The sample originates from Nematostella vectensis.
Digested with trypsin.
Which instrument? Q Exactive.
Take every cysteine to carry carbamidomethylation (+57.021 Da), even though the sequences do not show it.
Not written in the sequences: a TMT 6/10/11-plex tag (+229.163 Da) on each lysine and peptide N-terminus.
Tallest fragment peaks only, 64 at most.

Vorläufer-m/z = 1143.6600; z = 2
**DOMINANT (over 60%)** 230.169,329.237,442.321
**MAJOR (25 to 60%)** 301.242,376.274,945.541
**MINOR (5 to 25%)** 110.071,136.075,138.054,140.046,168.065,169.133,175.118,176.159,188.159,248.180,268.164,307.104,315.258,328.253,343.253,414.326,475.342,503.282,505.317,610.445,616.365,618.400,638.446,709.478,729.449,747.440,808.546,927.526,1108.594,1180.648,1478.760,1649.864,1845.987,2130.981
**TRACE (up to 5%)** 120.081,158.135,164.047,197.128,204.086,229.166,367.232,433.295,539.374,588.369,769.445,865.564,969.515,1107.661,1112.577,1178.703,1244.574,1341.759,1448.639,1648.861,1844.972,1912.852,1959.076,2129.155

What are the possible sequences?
{"VIPVAVGNQAYPTELEK": "99%"}

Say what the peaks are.
376.274 (y1); 505.317 (y2); 618.400 (y3); 747.440 (y4); 945.541 (y6); 1108.594 (y7); 1478.760 (y11); 1648.861 (y13); 1844.972 (y15); 329.237 (b1); 442.321 (b2); 539.374 (b3); 638.446 (b4); 709.478 (b5); 808.546 (b6); 865.564 (b7); 1107.661 (b9); 1178.703 (b10); 1341.759 (b11); 927.526 (y6-H2O); 301.242 (a1); 414.326 (a2); 610.445 (a4); 169.133 (int. PV-CO); 197.128 (int. PV); 268.164 (int. PVA); 367.232 (int. PVAV); 136.075 (Y immonium); 230.169 (tag ion)

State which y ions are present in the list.
y1, y2, y3, y4, y6, y7, y11, y13 and y15.

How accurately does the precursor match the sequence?
Calculation gives m/z 1143.6591, hence an error of +0.8 ppm.